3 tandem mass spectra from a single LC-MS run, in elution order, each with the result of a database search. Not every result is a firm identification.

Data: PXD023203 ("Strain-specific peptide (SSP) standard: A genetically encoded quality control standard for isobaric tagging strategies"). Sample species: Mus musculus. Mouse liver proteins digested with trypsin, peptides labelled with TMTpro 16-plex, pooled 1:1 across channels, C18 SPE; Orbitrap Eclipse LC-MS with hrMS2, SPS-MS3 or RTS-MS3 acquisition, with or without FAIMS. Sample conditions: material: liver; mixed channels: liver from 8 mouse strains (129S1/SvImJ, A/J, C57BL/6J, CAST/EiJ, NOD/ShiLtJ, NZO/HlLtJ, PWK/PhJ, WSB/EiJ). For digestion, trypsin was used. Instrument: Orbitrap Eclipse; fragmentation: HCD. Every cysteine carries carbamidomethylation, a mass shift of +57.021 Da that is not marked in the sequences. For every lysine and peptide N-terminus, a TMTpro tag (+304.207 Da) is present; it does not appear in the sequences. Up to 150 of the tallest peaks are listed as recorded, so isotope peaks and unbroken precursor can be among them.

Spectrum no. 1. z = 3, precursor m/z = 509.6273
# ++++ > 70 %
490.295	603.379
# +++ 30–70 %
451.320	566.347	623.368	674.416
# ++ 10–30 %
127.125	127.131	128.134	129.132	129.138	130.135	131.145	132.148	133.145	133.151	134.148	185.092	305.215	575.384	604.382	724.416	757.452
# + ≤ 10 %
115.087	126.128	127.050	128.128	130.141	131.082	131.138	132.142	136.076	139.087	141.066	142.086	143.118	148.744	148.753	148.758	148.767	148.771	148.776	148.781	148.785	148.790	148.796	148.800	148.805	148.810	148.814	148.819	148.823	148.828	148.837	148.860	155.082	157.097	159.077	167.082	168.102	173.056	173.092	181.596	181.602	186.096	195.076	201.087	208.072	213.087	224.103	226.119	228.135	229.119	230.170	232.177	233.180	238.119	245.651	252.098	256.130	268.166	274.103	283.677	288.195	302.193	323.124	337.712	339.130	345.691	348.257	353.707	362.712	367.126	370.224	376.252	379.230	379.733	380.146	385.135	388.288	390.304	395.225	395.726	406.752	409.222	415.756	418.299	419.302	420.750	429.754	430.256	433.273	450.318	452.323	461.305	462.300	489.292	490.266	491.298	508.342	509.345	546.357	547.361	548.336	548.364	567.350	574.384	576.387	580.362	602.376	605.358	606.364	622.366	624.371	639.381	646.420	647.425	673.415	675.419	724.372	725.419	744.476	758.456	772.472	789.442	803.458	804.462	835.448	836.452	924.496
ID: AGGLAT[Formyl]TGDK, probability 90%
Fragment annotation:
m/z 451.320: y1
m/z 566.347: y2
m/z 283.677: y2^2
m/z 623.368: y3
m/z 724.416: y4
m/z 362.712: y4^2
m/z 924.496: y6
m/z 376.252: b1
m/z 433.273: b2
m/z 490.295: b3
m/z 603.379: b4
m/z 674.416: b5
m/z 803.458: b6
m/z 548.336: y2-H2O
m/z 605.358: y3-H2O
m/z 353.707: y4-H2O^2
m/z 835.448: y5-H2O
m/z 348.257: a1
m/z 462.300: a3
m/z 575.384: a4
m/z 646.420: a5
m/z 131.082: internal TG-CO
m/z 141.066: internal TG-H2O
m/z 159.077: internal TG
m/z 173.056: internal GD
m/z 173.092: internal AT[Formyl]-CO
m/z 201.087: internal AT[Formyl]
m/z 228.135: internal GGL
m/z 274.103: internal TGD
m/z 305.215: tag ion
m/z 126.128: reporter
m/z 127.125: reporter
m/z 127.131: reporter
m/z 128.128: reporter
m/z 128.134: reporter
m/z 129.132: reporter
m/z 129.138: reporter
m/z 130.135: reporter
m/z 130.141: reporter
m/z 131.138: reporter
m/z 131.145: reporter
m/z 132.142: reporter
m/z 132.148: reporter
m/z 133.145: reporter
m/z 133.151: reporter
m/z 134.148: reporter
m/z 452.323: y1 13C
m/z 491.298: b3 13C
m/z 567.350: y2 13C
m/z 576.387: a4 13C
m/z 604.382: b4 13C
m/z 606.364: y3-H2O 13C
m/z 624.371: y3 13C
m/z 647.425: a5 13C
m/z 675.419: b5 13C
m/z 725.419: y4 13C
m/z 804.462: b6 13C
m/z 836.452: y5-H2O 13C

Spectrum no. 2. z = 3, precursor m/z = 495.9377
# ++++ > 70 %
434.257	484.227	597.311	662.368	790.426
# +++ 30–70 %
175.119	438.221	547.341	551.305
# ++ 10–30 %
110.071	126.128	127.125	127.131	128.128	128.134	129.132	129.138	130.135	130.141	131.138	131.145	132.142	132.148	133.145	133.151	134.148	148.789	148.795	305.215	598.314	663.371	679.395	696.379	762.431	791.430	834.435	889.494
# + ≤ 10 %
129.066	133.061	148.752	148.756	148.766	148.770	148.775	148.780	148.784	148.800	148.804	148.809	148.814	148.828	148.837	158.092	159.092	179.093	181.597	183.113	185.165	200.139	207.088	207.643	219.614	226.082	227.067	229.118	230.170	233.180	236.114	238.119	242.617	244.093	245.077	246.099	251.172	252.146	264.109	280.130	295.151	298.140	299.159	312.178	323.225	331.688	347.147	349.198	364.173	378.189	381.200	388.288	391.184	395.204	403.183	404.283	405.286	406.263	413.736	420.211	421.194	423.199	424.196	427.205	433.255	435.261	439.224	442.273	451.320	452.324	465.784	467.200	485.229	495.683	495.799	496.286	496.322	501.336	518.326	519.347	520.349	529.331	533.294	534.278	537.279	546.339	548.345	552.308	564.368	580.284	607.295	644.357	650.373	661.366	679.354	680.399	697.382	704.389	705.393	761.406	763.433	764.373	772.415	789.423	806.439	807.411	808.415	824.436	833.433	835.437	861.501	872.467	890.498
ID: EIDQVIGS[Formyl]HR, probability 90%
Fragment annotation:
m/z 175.119: y1
m/z 312.178: y2
m/z 427.205: y3
m/z 484.227: y4
m/z 242.617: y4^2
m/z 597.311: y5
m/z 299.159: y5^2
m/z 696.379: y6
m/z 824.436: y7
m/z 434.257: b1
m/z 547.341: b2
m/z 662.368: b3
m/z 790.426: b4
m/z 889.494: b5
m/z 158.092: y1-NH3
m/z 295.151: y2-NH3
m/z 467.200: y4-NH3
m/z 580.284: y5-NH3
m/z 679.354: y6-NH3
m/z 807.411: y7-NH3
m/z 529.331: b2-H2O
m/z 644.357: b3-H2O
m/z 772.415: b4-H2O
m/z 872.467: b5-NH3
m/z 406.263: a1
m/z 519.347: a2
m/z 762.431: a4
m/z 861.501: a5
m/z 229.118: internal ID
m/z 244.093: internal DQ
m/z 423.199: internal IGS[Formyl]H
m/z 110.071: imm H
m/z 305.215: tag ion
m/z 126.128: reporter
m/z 127.125: reporter
m/z 127.131: reporter
m/z 128.128: reporter
m/z 128.134: reporter
m/z 129.132: reporter
m/z 129.138: reporter
m/z 130.135: reporter
m/z 130.141: reporter
m/z 131.138: reporter
m/z 131.145: reporter
m/z 132.142: reporter
m/z 132.148: reporter
m/z 133.145: reporter
m/z 133.151: reporter
m/z 134.148: reporter
m/z 435.261: b1 13C
m/z 485.229: y4 13C
m/z 520.349: a2 13C
m/z 548.345: b2 13C
m/z 598.314: y5 13C
m/z 663.371: b3 13C
m/z 697.382: y6 13C
m/z 763.433: a4 13C
m/z 791.430: b4 13C
m/z 808.415: y7-NH3 13C
m/z 890.498: b5 13C

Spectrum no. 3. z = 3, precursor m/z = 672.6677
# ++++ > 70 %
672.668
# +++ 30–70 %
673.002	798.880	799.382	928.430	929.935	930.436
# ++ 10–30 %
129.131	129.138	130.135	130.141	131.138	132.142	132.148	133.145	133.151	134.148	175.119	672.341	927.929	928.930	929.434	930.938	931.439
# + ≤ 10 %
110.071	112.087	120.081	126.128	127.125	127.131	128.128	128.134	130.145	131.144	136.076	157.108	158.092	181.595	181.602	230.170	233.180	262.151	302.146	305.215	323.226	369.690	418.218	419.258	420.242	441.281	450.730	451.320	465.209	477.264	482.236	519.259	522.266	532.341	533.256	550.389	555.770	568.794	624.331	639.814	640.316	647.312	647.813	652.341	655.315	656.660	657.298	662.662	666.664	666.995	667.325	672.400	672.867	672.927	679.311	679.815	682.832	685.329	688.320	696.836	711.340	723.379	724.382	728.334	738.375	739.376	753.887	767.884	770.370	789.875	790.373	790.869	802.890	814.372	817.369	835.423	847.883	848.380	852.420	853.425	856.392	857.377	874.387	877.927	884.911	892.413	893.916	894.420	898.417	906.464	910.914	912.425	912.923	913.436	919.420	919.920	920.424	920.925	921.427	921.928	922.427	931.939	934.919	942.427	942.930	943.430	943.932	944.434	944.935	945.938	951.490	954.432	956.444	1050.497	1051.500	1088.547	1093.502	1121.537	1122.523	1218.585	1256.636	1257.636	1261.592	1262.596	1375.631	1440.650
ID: no peptide assigned